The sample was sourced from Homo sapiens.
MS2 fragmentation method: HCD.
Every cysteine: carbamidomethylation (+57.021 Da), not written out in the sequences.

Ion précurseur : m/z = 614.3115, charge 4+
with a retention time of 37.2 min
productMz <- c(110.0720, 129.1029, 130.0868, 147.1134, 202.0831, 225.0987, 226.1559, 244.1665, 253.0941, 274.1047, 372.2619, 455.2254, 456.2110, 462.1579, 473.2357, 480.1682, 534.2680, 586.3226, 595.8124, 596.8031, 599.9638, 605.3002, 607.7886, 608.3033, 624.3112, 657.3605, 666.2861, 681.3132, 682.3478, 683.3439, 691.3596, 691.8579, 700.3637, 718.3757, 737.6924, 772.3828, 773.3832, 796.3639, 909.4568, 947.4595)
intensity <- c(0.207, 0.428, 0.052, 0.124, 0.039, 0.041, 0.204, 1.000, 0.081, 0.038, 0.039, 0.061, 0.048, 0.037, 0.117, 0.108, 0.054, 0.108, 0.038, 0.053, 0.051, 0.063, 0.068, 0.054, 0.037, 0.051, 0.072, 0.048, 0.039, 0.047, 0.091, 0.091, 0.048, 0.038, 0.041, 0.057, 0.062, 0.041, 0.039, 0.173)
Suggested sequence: NSTLKDHIMSHPALHDALNDPK
How sure: strong
Modified residues: none; Monoisotopic mass: 2453.2121 Da; Order taken from the database: N1-S2, T3-H11, P12-L14, N19-D20
Explained peaks: y(2) = 244.1665 | y(1)-H2O = 129.1029 | H immonium = 110.0720 | y(2)-H2O = 226.1559 | y(17)-NH3^2 = 947.4595 | y(1) = 147.1134 | y(4) = 473.2357 | y(5) = 586.3226 | internal DH = 253.0941 | y(8)^2 = 455.2254 | y(7) = 772.3828 | internal PALHD = 534.2680 | y(1)-NH3 = 130.0868 | b(16)^3 = 599.9638 | y(6) = 657.3605 | y(4)-NH3 = 456.2110 | b(20)^3 = 737.6924 | internal SH = 225.0987 | b(2) = 202.0831 | y(8) = 909.4568 | y(11)^2 = 595.8124